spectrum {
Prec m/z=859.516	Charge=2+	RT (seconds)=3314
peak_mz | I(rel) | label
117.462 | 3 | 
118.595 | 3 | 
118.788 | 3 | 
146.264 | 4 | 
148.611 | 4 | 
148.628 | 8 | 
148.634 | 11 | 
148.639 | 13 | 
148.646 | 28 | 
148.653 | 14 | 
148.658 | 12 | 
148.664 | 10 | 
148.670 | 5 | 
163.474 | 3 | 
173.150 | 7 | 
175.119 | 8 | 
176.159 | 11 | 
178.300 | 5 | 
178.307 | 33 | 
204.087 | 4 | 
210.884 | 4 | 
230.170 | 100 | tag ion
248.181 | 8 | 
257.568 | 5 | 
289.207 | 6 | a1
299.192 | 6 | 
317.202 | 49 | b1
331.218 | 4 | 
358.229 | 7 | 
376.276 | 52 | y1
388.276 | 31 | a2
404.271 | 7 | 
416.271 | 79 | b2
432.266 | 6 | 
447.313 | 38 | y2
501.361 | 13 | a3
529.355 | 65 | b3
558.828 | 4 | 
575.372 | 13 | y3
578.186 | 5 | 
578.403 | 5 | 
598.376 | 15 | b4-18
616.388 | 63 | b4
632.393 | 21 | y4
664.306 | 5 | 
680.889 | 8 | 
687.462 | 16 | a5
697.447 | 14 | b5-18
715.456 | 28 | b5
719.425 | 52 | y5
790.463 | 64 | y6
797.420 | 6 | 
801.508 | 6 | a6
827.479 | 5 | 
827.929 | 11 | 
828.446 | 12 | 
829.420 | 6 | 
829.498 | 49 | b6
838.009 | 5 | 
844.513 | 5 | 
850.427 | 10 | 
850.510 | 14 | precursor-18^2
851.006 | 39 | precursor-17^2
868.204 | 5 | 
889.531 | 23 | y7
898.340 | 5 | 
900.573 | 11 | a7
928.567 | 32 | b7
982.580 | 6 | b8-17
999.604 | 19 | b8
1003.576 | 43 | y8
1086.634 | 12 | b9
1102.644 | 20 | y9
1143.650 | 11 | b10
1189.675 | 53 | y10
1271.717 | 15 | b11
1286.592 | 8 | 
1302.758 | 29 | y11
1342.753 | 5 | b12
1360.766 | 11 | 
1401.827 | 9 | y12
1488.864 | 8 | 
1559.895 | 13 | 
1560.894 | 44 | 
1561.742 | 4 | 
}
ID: [TMT6plex]-SVISVNVASGQAK[TMT6plex] (prob. 0.99)
Chemical formula: C69[13C]8H134N18[15N]2O23; Calculated monoisotopic mass: 1717.0140 Da; Share of listed intensity explained: 73%; Observed mass: 1717.017 Da; Order not fixed by the main ion series: none

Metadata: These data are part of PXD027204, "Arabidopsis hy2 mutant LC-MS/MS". The sample originates from Arabidopsis thaliana. Sample conditions: strain: Col-4; material: seedlings; genotype: wild type; medium: half-strength Murashige and Skoog, 1% sucrose, agar; fraction: 5. Protein digestion was performed with trypsin. The measurements used Orbitrap Fusion Lumos as the mass spectrometer and HCD for fragmentation.